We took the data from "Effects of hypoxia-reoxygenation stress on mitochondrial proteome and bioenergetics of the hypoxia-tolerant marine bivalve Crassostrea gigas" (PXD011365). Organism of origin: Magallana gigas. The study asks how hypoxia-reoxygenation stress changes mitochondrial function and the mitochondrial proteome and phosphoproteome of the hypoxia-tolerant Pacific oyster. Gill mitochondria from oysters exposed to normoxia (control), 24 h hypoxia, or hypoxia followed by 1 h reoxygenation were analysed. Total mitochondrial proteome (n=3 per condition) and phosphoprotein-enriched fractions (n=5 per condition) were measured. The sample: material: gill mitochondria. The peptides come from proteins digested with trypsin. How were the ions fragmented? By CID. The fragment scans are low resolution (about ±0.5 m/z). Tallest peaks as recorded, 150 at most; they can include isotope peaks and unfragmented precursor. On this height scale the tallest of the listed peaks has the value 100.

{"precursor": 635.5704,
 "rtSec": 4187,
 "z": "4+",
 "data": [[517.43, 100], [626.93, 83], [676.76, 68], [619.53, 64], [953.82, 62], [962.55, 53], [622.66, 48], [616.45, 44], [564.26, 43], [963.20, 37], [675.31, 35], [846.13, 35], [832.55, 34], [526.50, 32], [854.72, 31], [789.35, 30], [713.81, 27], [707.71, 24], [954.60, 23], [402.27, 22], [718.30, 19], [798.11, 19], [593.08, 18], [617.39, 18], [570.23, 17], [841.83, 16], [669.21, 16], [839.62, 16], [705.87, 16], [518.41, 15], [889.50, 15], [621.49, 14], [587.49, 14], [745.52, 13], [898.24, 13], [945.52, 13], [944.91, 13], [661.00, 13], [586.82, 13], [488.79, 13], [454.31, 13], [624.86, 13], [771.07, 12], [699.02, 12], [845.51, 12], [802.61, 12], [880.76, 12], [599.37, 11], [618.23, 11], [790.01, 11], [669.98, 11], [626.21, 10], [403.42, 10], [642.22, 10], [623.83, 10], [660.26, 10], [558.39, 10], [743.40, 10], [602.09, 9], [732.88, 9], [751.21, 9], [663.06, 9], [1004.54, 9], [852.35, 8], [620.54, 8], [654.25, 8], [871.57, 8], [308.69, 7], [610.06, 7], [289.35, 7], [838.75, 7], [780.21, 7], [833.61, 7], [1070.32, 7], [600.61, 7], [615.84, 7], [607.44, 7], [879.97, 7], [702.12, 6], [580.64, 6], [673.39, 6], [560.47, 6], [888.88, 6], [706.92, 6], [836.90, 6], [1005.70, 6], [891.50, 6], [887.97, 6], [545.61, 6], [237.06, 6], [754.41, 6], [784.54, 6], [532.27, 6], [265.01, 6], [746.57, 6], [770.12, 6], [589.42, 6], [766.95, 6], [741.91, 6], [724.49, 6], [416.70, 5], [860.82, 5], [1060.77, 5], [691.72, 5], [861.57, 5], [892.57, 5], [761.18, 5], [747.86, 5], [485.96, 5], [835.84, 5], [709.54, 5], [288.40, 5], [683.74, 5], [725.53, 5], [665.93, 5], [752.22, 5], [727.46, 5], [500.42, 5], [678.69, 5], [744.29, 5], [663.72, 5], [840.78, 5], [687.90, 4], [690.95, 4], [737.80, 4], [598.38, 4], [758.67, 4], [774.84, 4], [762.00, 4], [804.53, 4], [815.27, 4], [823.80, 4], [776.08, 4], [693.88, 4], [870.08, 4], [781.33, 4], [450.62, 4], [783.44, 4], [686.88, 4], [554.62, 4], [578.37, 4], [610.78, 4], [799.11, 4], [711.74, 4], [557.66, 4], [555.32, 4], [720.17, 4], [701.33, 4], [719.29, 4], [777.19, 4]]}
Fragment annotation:
- 289.35: y_2
- 402.27: y_3
- 517.43: y_4
- 616.45: y_5
- 745.52: y_6
- 832.55: y_7
- 945.52: y_8
- 587.49: y_10^2
- 771.07: y_20^3
- 798.11: b_14^2
- 854.72: b_15^2
- 898.24: b_16^2
- 962.55: b_17^2
- 845.51: b_15-H2O^2 or a_8
- 518.41: y_4+i
- 617.39: y_5+i
- 746.57: y_6+i
- 833.61: y_7+i
Peptide: QTGEKVTEDQLHDILSEVDLNR - very high, 99%
Modified residues: none
Theoretical neutral mass: 2538.2562 Da
Precursor mass error: -1.4 ppm
Explained intensity: 23%
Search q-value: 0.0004
Neutral mass: 2538.252 Da
Order taken from the database: Q1-T2, G3-H12, D13-I14, N21-R22